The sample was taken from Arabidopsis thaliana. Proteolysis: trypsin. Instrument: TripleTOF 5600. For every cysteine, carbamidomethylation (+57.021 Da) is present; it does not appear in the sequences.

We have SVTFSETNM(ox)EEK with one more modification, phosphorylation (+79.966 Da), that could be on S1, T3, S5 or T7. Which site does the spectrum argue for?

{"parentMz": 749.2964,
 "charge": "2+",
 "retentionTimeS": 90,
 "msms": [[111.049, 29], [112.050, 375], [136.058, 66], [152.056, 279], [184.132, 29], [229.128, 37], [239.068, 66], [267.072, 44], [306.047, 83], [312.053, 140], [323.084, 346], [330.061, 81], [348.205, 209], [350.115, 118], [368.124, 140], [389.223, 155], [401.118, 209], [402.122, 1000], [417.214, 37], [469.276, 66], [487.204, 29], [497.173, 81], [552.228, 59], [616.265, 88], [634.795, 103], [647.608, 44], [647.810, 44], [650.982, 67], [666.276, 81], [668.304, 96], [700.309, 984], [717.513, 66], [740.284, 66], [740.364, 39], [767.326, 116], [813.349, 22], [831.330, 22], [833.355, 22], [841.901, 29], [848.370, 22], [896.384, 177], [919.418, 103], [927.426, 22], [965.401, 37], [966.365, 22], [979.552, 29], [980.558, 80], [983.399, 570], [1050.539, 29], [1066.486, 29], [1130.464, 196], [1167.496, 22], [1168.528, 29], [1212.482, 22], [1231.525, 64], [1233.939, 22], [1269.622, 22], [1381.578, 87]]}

The site is S1, that is, S(ph)VTFSETNM(ox)EEK. Evidence: b2+ at 267.072, y10++ at 616.265 and y10+ at 1231.525. Fits S1. Does not fit T3. What is seen for b3+ at 368.124, y8+ at 983.399 and y9+ at 1130.464 fits S1 and does not fit S5. S1, not T7, is consistent with y7+ at 896.384, y8+ at 983.399 and y9+ at 1130.464.

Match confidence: 99%
Assigned peaks:
b2+ 267.072
b3-H2O+ 350.115
b3+ 368.124
b4-H3PO4+ 417.214
b4-H2O+ 497.173
y4+ 552.228
y10++ 616.265
y5+ 666.276
parent-H3PO4++ 700.309
parent-H2O++ 740.284
y6+ 767.326
b8-H3PO4+ 848.370
y7+ 896.384
y8-H2O+ 965.401
y8-NH3+ 966.365
y8+ 983.399
y9+ 1130.464
y10+ 1231.525